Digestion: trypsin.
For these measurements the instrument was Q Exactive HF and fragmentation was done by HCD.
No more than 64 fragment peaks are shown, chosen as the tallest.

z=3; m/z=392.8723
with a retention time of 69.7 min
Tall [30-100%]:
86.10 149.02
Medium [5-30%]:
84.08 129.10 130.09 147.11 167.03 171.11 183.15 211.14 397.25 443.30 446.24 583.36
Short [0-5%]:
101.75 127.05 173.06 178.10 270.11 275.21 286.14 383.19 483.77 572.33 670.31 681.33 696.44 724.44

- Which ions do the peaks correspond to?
  86.10: immonium L/I; 397.25: y8-H3PO4(2+); 583.36: y6-H3PO4; 129.10: y1-H2O; 183.15: internal PL-CO; 84.08: immonium K-NH3; 446.24: y8(2+); 211.14: internal PL; 130.09: y1-NH3; 171.11: b2; 147.11: y1; 443.30: y4; 681.33: y6; 696.44: y7-H3PO4; 383.19: b4; 286.14: b3; 275.21: y2; 270.11: internal GDP; 173.06: internal GD

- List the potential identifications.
  IGDPLAS(+79.97)PAKK
Conf.: near certain

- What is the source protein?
  PB1 domain-containing protein (hpo-35, Q93726), residues 240 to 250.

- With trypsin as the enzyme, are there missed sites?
  Missed cleavage count: 1; located after K10.

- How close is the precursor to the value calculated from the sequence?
  Calculated m/z: 392.8723; error: -0.1 ppm.

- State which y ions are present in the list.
  y1, y2, y4, y6 and y8.